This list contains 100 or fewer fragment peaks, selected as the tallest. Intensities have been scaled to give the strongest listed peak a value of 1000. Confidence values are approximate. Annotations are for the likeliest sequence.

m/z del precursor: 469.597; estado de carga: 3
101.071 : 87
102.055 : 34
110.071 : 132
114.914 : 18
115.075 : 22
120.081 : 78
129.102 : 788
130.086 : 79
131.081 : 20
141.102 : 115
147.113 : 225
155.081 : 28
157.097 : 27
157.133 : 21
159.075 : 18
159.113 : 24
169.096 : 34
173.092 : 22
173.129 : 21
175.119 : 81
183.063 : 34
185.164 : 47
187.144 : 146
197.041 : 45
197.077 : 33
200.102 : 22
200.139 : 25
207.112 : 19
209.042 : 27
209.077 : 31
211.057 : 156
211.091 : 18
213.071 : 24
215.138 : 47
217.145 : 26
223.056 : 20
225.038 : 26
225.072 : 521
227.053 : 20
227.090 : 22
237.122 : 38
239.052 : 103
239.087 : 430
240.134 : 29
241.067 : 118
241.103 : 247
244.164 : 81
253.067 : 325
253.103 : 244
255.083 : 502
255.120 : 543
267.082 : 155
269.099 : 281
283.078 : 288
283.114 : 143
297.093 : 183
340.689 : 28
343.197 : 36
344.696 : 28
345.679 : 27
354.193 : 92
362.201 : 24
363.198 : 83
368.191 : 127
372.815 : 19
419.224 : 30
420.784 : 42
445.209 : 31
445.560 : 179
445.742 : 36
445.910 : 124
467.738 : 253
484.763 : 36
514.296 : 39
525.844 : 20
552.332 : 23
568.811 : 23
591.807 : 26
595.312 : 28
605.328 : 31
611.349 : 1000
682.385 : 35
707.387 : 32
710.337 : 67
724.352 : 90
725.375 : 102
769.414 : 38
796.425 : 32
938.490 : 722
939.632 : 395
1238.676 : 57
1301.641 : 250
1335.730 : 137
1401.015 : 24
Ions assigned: y1+ (147.113), y2+ (244.164), y5+ (514.296), y6+ (611.349), y7+ (682.385), y8+ (769.414), y10++ (484.763), y13+ (1238.676), y14+ (1335.730), b2+ (169.096), b3+ (240.134), b8++ (363.198), b9+ (796.425), y1-H2O+ (129.102), y1-NH3+ (130.086), b8-H2O+ (707.387), b8-H2O++ (354.193), a2+ (141.102), imm Q (101.071)
Likeliest peptide: APAKAQASAPAQAPK - confident, 99%
Elemental formula: C61H103N19O19 | Theoretical neutral mass: 1405.7678 Da | Share of listed intensity explained: 27% | Bonds covered: 10 of 14 | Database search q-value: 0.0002 | Source protein: Large ribosomal subunit protein eL29 (Rpl29, P47915) | Order not shown by the fragments: K4-A5, Q6-A7, A11-A13

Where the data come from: Organisms in this study: Homo sapiens and Mus musculus. Conditions of this sample: method: HCD, Orbitrap MS/MS peak list (MaxQuant). Digestion enzyme: trypsin. Multiply charged fragments may be listed at their singly charged m/z, since the data were charge-deconvoluted.